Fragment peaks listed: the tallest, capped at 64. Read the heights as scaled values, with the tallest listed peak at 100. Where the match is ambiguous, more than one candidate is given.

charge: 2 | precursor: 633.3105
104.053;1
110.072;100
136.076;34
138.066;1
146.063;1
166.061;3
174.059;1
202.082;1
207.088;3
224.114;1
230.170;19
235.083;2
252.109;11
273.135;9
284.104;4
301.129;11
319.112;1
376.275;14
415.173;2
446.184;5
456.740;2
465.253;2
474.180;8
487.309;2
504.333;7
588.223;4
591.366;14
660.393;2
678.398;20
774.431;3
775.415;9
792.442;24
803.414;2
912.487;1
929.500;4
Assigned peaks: 376.28 = y1; 504.33 = y2; 591.37 = y3; 678.40 = y4; 792.44 = y5; 929.50 = y6; 465.25 = y6 2+; 174.06 = b1; 474.18 = b3; 588.22 = b4; 487.31 = y2-NH3; 660.39 = y4-H2O; 774.43 = y5-H2O; 775.42 = y5-NH3; 456.74 = y6-NH3 2+; 319.11 = b2-H2O; 146.06 = a1; 446.18 = a3; 202.08 = NS internal; 224.11 = HN-CO internal; 252.11 = HN internal; 273.14 = YH-CO internal; 301.13 = YH internal; 415.17 = YHN internal; 104.05 = immonium M; 110.07 = immonium H; 136.08 = immonium Y; 230.17 = whole tag
Interpretation: (+42.01)-MYHNSSQK(+229.16), 0.99
PTMs: acetylation on the N-terminus and a TMT 6/10/11-plex tag on K8
Molecular formula: C51[13C]4H85N14[15N]O17S
Intensity explained: 95%
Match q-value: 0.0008
Protein: Cyclin-H (CCNH, P51946)
Location: 1-8
Species: Homo sapiens
Order not shown by the fragments: none

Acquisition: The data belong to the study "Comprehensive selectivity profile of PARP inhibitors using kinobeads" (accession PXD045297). Species of origin: Homo sapiens. Sample conditions: material: lysate mix of HEK293, K-562, HepG2 cells and placenta; method: kinobeads pull-down, TMT labelled. Cleavage enzyme: trypsin.